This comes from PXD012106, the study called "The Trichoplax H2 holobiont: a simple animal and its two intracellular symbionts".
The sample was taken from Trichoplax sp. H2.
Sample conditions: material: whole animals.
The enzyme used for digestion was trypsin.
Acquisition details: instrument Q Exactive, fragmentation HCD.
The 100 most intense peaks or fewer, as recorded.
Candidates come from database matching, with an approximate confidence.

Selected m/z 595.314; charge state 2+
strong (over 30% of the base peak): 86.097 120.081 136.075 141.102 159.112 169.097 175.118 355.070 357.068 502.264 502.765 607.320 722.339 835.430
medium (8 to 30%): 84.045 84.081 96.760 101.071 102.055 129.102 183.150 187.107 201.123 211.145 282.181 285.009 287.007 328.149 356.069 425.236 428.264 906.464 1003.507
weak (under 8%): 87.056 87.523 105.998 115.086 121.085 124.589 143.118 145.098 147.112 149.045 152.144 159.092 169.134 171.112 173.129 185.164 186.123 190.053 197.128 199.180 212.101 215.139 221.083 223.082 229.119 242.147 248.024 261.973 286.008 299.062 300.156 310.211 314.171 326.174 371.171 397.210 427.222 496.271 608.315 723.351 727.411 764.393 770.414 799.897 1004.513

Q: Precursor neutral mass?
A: 1188.613 Da, from (m/z − 1.00728) × 2.

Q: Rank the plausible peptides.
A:
#1 SVPALDGLFDR (very strong)

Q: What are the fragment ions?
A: y1 +R 175.118, y5 607.320, y6 +D 722.339, y7 +L 835.430, y8 +A 906.464, y9 +P 1003.507, y9 2+ 502.264, b2 +SV 187.107, b2-H2O 169.097, a2 159.112, internal-GL-CO 143.118, internal-VP-CO 169.134, internal-GL 171.112, internal-VP 197.128, internal-LD-CO 201.123, internal-LD 229.119, internal-PAL 282.181, internal-ALD 300.156, internal-PALD 397.210, L/I immonium 86.097, F immonium 120.081, F immonium isotope 121.085, y9 2+ isotope 502.765, y9 isotope 1004.513